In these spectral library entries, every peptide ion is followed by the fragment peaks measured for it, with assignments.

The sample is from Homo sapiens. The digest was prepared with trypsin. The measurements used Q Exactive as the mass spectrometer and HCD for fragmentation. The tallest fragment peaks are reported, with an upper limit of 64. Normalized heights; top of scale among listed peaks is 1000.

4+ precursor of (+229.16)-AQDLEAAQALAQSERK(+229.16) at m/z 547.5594
120.081  218, 136.076  219, 157.133  37, 158.092  40,
159.092  61, 175.119  180, 183.076  44, 188.159  49,
200.103  61 <internal AQ>, 230.170  1000 <tag ion>, 235.170  179, 248.181  577,
271.140  66 <internal AAQ>, 272.172  50, 291.711  113, 301.207  73 <b1>,
315.259  60, 343.254  70, 358.160  40 <internal DLE>, 360.199  76,
376.275  578 <y1>, 414.912  61, 429.266  58 <b2>, 438.755  47 <y5^2+>,
447.312  50, 474.277  153 <y6^2+>, 475.744  46, 477.323  38,
489.361  51, 505.319  60, 506.272  42, 508.309  145,
519.810  67, 530.335  73, 530.818  190 <y7^2+>, 544.293  728 <b3>,
551.828  55, 566.339  341 <y8^2+>, 586.990  48 <y14^3+>, 587.374  39,
600.395  42, 619.868  156, 621.856  68 <y9-17^2+>, 630.367  176 <y9^2+>,
649.893  47, 657.375  243 <b4>, 665.885  55 <y10^2+>, 695.897  49,
701.400  78 <y11^2+>, 723.408  38, 727.394  45, 742.910  40,
743.366  45, 786.422  385 <b5>, 793.398  43, 857.456  182 <b6>,
1092.997  42, 1156.592  40, 1174.631  49, 1447.178  48,
1807.578  46, 2131.575  53, 2153.916  52, 2197.499  46
Est. probability: 99%

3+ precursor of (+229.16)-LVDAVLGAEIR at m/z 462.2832
149.045  27, 156.113  38, 158.093  49 <y1-17>, 167.055  61,
171.113  35 <internal AV>, 175.119  172 <y1>, 197.129  18, 201.087  20 <internal AE>,
215.139  24, 223.064  10, 225.043  35, 230.170  108 <tag ion>,
242.150  23 <internal LGA>, 258.108  113 <internal GAE>, 271.177  96 <y2-17>, 288.203  320 <y2>,
315.260  64 <a1>, 341.017  37, 342.998  22, 343.198  11,
343.254  143 <b1>, 359.029  504, 371.192  29 <internal LGAE>, 382.209  12,
399.235  11 <y3-18>, 414.328  25 <a2>, 417.247  38 <y3>, 429.089  47,
442.323  84 <b2>, 459.350  12, 485.366  25, 488.283  69 <y4>,
510.270  10, 528.279  25 <y5-17>, 545.305  567 <y5>, 556.346  45,
557.350  1000 <b3>, 600.393  65 <a4>, 627.383  23, 628.387  750 <b4>,
658.389  231 <y6>, 699.460  78 <a5>, 727.455  217 <b5>
Est. probability: 99%

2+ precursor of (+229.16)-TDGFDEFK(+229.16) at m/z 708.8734
120.081  122 <immonium F>, 136.076  37, 158.092  41, 173.150  41,
175.119  115, 175.156  64, 186.153  38, 188.160  85,
197.129  22, 200.139  23, 201.123  41, 215.140  23,
226.118  25, 230.170  1000 <tag ion>, 244.092  23, 248.181  540,
272.135  33, 303.223  31 <a1>, 317.203  32, 331.218  76 <b1>,
339.234  35, 343.255  23, 358.230  25, 367.229  159,
376.194  121, 376.276  318 <y1>, 444.302  40, 446.244  312 <b2>,
461.797  23, 475.794  83, 487.308  22, 489.361  67,
491.222  37, 503.266  32 <b3>, 505.226  25, 523.345  97 <y2>,
526.319  37, 548.338  24, 561.835  38, 579.297  75,
592.270  120, 622.340  37, 647.394  72, 652.386  181 <y3>,
685.482  33, 691.338  108, 718.430  30, 721.868  25,
722.369  41, 722.868  75, 765.359  277 <b5>, 767.415  31 <y4>,
805.426  26, 836.424  115, 845.456  33, 846.036  28,
894.409  134 <b6>, 971.507  207 <y6>, 1059.477  29, 1086.539  60 <y7>,
1187.576  36, 1242.597  28, 1259.612  135, 1262.624  169
Est. probability: 99%

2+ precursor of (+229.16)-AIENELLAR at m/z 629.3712
120.081  109, 136.075  108, 157.108  27 <y1-18>, 157.134  48 <internal LA-28>,
158.092  178 <y1-17>, 159.092  43, 173.150  31, 175.119  682 <y1>,
181.097  30, 185.128  46 <internal LA>, 186.153  47, 188.160  81,
213.087  31, 226.082  33 <internal EN-18>, 229.130  134 <y2-17>, 229.166  28,
230.170  1000 <tag ion>, 238.118  34, 241.083  29, 243.134  33 <internal IE>,
244.092  80 <internal EN>, 246.155  85 <y2>, 248.181  458, 273.212  178 <a1>,
301.208  314 <b1>, 342.214  98 <y3-17>, 343.253  47, 357.177  98 <internal IEN>,
359.213  31, 365.238  34, 373.135  31 <internal ENE>, 376.276  251,
386.296  78 <a2>, 393.234  38, 393.713  49, 414.291  194 <b2>,
433.255  26, 433.749  29, 470.758  34 <y8-17^2+>, 472.324  212 <y4>,
486.221  92 <internal IENE>, 489.266  26, 505.319  32, 523.345  36,
527.303  26, 543.335  221 <b3>, 657.378  269 <b4>, 664.345  32,
698.381  26 <y6-17>, 715.409  184 <y6>, 758.421  153 <a5>, 785.416  28,
786.420  764 <b5>, 844.450  147 <y7>, 871.509  30 <a6>, 899.504  372 <b6>,
957.540  209 <y8>, 1012.587  105 <b7>, 1028.578  123, 1082.590  101,
1085.598  88, 1099.607  245, 1100.610  429, 1103.617  465
Est. probability: 99%